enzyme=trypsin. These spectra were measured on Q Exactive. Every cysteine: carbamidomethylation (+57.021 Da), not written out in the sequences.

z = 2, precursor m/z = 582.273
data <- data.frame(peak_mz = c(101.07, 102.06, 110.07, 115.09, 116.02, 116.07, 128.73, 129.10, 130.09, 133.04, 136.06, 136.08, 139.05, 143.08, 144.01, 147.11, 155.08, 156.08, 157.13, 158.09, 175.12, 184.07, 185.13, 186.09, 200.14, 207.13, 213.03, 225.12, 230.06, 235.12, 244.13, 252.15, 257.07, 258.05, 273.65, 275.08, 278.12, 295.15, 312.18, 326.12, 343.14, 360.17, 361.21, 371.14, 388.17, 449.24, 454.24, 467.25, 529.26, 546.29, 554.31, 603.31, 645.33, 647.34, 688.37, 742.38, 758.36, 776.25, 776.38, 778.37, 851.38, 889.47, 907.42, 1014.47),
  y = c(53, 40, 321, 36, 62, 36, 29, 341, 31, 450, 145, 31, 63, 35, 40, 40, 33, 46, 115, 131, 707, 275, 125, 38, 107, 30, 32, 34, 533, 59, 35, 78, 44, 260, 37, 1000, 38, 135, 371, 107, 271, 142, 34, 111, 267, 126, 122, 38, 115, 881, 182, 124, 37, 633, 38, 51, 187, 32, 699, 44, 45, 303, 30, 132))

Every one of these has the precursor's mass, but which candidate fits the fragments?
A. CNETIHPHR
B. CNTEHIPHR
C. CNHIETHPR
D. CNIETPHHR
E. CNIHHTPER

The answer is CNIETPHHR, option D.

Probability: 99%
Labelled peaks: {"102.06": "imm E", "110.07": "imm H", "133.04": "a1", "158.09": "y1-NH3", "175.12": "y1", "207.13": "internal PH-CO", "235.12": "internal PH", "257.07": "b2-H2O", "258.05": "b2-NH3", "273.65": "y4^2", "275.08": "b2", "295.15": "y2-NH3", "312.18": "y2", "360.17": "a3", "371.14": "b3-NH3", "388.17": "b3", "449.24": "y3", "529.26": "y4-NH3", "546.29": "y4", "647.34": "y5", "776.38": "y6", "889.47": "y7"}